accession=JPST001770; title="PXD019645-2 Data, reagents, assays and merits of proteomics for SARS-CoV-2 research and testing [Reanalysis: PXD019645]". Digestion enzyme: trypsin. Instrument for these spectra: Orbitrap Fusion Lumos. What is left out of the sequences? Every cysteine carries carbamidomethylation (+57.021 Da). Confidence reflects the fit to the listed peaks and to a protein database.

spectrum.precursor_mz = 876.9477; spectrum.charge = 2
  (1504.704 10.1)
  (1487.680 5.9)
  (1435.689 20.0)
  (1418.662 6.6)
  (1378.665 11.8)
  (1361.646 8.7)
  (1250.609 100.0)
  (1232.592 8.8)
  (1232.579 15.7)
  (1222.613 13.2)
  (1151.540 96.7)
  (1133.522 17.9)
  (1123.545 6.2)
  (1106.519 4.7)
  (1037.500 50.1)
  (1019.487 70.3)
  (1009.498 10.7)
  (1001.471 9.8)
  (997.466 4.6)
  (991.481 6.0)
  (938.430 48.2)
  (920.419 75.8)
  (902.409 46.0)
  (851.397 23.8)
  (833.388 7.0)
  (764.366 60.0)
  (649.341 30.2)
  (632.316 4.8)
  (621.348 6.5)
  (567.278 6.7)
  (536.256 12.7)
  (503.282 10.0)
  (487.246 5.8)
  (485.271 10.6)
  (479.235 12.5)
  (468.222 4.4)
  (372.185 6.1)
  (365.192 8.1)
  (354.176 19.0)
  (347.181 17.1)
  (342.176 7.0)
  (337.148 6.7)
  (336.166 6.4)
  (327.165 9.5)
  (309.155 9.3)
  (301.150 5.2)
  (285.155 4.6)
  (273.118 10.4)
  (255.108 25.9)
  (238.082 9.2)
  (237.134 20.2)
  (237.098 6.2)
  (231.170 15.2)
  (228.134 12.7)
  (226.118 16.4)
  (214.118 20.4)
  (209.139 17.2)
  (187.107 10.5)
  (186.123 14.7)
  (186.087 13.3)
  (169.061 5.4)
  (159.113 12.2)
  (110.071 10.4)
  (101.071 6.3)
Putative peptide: HVQNGLDSSVNVQGSVL
Estimated confidence: near certain
Mods: none
Chemical formula: C73H121N23O27
Precursor mass error: +0.4 ppm
Backbone bonds with an ion: 14 of 16
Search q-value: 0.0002
Neutral mass: 1751.881 Da
Peaks accounted for:
- y2, 231.170
- y5, 503.282
- b2, 237.134
- b3, 365.192
- b4, 479.235
- b5, 536.256
- b6, 649.341
- b7, 764.366
- b8, 851.397
- b9, 938.430
- b10, 1037.500
- b11, 1151.540
- b12, 1250.609
- b13, 1378.665
- b14, 1435.689
- y5-H2O, 485.271
- b3-H2O, 347.181
- b6-NH3, 632.316
- b8-H2O, 833.388
- b9-H2O, 920.419
- b10-H2O, 1019.487
- b11-H2O, 1133.522
- b12-H2O, 1232.592
- b13-NH3, 1361.646
- b14-NH3, 1418.662
- b15-H2O, 1504.704
- a2, 209.139
- a6, 621.348
- a10, 1009.498
- a11, 1123.545
- a12, 1222.613
- int. SV-CO, 159.113
- int. QG, 186.087
- int. VN-CO, 186.123
- int. SV, 187.107
- int. VN, 214.118
- int. VQ, 228.134
- int. QGS-H2O, 255.108
- int. QGS, 273.118
- int. NGL, 285.155
- int. SVN, 301.150
- int. VQN, 342.176
- int. VQGS, 372.185
- Imm-Q, 101.071
- Imm-H, 110.071